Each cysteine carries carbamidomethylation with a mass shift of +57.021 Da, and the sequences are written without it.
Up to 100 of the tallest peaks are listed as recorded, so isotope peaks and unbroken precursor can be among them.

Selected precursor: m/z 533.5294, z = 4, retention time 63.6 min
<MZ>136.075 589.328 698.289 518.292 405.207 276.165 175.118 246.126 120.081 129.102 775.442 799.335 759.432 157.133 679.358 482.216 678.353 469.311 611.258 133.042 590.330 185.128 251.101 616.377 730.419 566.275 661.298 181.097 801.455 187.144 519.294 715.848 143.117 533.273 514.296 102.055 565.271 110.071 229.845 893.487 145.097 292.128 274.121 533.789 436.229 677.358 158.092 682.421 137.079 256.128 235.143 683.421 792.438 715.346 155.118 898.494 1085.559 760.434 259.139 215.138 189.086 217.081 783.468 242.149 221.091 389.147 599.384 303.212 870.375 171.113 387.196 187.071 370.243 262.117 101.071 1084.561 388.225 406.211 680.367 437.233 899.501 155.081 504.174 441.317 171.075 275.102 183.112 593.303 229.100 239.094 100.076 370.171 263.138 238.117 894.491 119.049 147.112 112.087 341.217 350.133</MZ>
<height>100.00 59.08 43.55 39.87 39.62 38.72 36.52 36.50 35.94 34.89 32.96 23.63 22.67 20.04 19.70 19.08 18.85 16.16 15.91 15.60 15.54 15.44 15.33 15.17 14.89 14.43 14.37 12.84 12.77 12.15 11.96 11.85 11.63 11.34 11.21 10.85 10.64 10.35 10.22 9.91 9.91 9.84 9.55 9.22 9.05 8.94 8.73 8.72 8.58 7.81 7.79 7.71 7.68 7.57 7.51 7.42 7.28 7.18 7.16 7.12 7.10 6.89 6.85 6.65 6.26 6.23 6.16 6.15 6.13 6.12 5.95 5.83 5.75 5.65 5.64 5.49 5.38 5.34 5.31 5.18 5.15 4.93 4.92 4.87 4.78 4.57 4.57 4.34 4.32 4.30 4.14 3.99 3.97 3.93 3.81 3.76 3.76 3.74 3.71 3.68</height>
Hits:
- CLDDHKYKQAIGIALETR | 99%
PTMs: only the fixed ones
Formula: C92H151N27O29S
Intensity explained: 42%
Bonds covered: 10 of 17
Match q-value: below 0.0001
Protein: 26S proteasome non-ATPase regulatory subunit 1 (PSMD1, Q99460)
Location: 141-158
Taxon: Homo sapiens
Residues whose order the peaks leave open: C1-L2, H5-I11
Interpreted peaks: {"101.071": "Imm-Q", "102.055": "Imm-E", "110.071": "Imm-H", "112.087": "Imm-R-NH3", "133.042": "a1", "136.075": "Imm-Y", "137.079": "Imm-Y iso1", "158.092": "y1-NH3", "175.118": "y1", "242.149": "internal AIG", "246.126": "a2", "259.139": "y2-NH3", "274.121": "b2", "276.165": "y2", "387.196": "y3-H2O", "389.147": "b3", "405.207": "y3", "406.211": "y3 iso1", "504.174": "b4", "518.292": "y4", "519.294": "y4 iso1", "589.328": "y5", "590.330": "y5 iso1", "715.346": "b12 2+", "715.848": "b12 2+ iso1", "759.432": "y7", "760.434": "y7 iso1"}

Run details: organism=Homo sapiens. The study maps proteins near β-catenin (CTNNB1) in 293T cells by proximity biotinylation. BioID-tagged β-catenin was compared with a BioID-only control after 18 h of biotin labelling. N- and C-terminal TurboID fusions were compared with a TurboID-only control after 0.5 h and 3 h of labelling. Sample conditions: strain: HEK293T; material: cells, streptavidin pull-down of biotinylated proteins; treatment: biotin; dose: 500 µM biotin; time: 3 h biotin labelling; medium: DMEM with 10% fetal bovine serum. The peptides come from proteins digested with trypsin. The spectra come from LTQ Orbitrap Velos, and fragmentation was by HCD.